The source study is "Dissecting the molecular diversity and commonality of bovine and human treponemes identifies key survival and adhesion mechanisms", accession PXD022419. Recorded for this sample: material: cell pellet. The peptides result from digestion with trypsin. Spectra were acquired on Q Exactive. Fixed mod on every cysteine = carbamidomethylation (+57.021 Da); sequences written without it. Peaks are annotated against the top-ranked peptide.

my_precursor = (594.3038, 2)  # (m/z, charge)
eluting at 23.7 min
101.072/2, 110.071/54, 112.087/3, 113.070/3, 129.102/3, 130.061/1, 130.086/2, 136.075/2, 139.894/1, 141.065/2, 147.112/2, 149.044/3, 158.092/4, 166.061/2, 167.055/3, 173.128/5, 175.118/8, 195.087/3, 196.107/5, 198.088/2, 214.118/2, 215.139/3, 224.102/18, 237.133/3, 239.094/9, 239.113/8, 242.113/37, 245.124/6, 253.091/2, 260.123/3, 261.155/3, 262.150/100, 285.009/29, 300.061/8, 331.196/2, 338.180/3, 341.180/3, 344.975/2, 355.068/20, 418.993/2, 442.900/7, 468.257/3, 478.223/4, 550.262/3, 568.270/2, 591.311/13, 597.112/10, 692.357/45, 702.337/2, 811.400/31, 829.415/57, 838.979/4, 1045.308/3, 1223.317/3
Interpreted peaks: y2 262.150, y7 829.415, imm(H) 110.071, y6 692.357, b3-H2O 242.113, y7-H2O 811.400, y5 591.311, y1 175.118, int(HT) 239.113, y2-NH3 245.124, y4 478.223, y1-NH3 158.092, b3 260.123, b4-H2O 341.180, imm(R-NH3) 112.087, int(TVH) 338.180, int(TI) 215.139, int(VH) 237.133, b2-H2O 141.065
Peptide: GTTVHTITDSR
Reliability: firm, 99%
Modified residues: none
Formula: C48H82N16O19
Calculated monoisotopic mass: 1186.5942 Da
Share of listed intensity explained: 69%
Bond coverage: 7 of 10
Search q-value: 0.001
Source protein: OmpA-like domain-containing protein (HMPREF9195_00885, A0AA87NSX2)
Residues: 627-637
Order not fixed by the main ion series: G1-T3, T8-D9